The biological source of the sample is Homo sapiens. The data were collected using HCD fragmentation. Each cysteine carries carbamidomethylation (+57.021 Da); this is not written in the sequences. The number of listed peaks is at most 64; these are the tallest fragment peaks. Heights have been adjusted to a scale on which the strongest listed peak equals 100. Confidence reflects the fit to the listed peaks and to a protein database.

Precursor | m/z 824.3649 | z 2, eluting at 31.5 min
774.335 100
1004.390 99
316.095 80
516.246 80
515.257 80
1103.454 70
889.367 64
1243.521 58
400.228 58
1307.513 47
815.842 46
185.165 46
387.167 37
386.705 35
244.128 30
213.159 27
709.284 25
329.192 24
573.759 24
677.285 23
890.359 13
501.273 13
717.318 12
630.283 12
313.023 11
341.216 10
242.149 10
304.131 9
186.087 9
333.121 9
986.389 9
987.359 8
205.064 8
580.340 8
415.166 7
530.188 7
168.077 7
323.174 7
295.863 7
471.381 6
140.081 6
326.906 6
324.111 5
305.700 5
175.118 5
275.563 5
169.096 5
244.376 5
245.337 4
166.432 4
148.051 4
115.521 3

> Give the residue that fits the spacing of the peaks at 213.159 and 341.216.
The residue mass of glutamine (Q) is 128.059, which matches the gap of 128.057.

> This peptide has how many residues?
Its length is 16 residues.

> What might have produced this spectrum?
VLQGM[Oxidation]VDDGSDDRPAG (prob. 0.99)

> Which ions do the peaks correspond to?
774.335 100 y8
1004.390 99 y10
316.095 80 ?
516.246 80 ?
515.257 80 y5
1103.454 70 y11
889.367 64 y9
1243.521 58 y13-64
400.228 58 y4
1307.513 47 y13
815.842 46 prec-17^2
185.165 46 a2
387.167 37 ?
386.705 35 ?
244.128 30 y3
213.159 27 b2
709.284 25 y14-18^2
329.192 24 ?
573.759 24 ?
677.285 23 ?
890.359 13 ?
501.273 13 ?
717.318 12 y7
630.283 12 y6
313.023 11 ?
341.216 10 b3
242.149 10 LQ internal
304.131 9 GM[Oxidation]V internal
186.087 9 QG internal
333.121 9 QGM[Oxidation] internal
986.389 9 y10-18
987.359 8 y10-17
205.064 8 GM[Oxidation] internal
580.340 8 b6-64
415.166 7 ?
530.188 7 ?
168.077 7 ?
323.174 7 ?
295.863 7 ?
471.381 6 ?
140.081 6 ?
326.906 6 ?
324.111 5 ?
305.700 5 ?
175.118 5 ?
275.563 5 ?
169.096 5 PA internal
244.376 5 ?
245.337 4 ?
166.432 4 ?
148.051 4 ?
115.521 3 ?

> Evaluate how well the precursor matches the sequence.
Since the calculated m/z is 824.3676, the error works out to -3.3 ppm.

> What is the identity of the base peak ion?
Ion y8 is the peak at m/z 774.335: the last 8 residues (GSDDRPAG), charge 1+.

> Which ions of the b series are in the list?
b2 and b3.

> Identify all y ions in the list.
y3, y4, y5, y6, y7, y8, y9, y10, y11 and y13.